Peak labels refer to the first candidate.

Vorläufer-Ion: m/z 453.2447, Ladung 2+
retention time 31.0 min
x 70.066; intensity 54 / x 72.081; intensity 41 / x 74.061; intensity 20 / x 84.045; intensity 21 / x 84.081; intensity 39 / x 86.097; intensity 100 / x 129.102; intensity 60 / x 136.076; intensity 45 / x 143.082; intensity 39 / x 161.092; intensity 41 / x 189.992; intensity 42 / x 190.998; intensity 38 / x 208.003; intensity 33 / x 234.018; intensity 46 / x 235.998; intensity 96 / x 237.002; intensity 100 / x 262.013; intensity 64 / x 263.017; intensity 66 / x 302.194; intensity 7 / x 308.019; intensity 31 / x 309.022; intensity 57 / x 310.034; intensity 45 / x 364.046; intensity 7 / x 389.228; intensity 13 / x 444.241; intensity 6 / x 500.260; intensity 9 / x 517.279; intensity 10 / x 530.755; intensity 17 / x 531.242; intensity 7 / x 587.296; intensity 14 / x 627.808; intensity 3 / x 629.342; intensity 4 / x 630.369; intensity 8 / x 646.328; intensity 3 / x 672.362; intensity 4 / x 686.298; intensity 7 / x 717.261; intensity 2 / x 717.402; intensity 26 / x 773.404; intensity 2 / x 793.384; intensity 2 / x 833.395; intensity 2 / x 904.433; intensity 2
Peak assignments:
302.19 y(2) +FK[+8.0142]
389.23 y(3) +S
517.28 y(4) +Q
630.37 y(5) +I
717.40 y(6) +S
500.26 y(4)-NH3
161.09 a(2)
444.24 parent-H2O++
74.06 imm. T
84.05 imm. Q-NH3
86.10 imm. L/I
Candidates, best first:
  STSIQSFK[+8.0142] [0.85]
Molecular formula: C33[13C]6H64N8[15N]2O14
Share of listed intensity explained: 21%
Cleavages seen: 5 of 7
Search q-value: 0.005
Source protein: Plastin-3 (Pls3, Q99K51)
Taxon: Mus musculus
Order taken from the database: S1-T2, F7-K8

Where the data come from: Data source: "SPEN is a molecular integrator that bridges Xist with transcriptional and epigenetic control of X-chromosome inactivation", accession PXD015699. Species sampled: Mus musculus. Sample conditions: material: nuclear extract; extract: GFP-trap immunoprecipitate. Digestion of the proteins employed trypsin. Fragmentation: HCD; instrument: Q Exactive HF-X.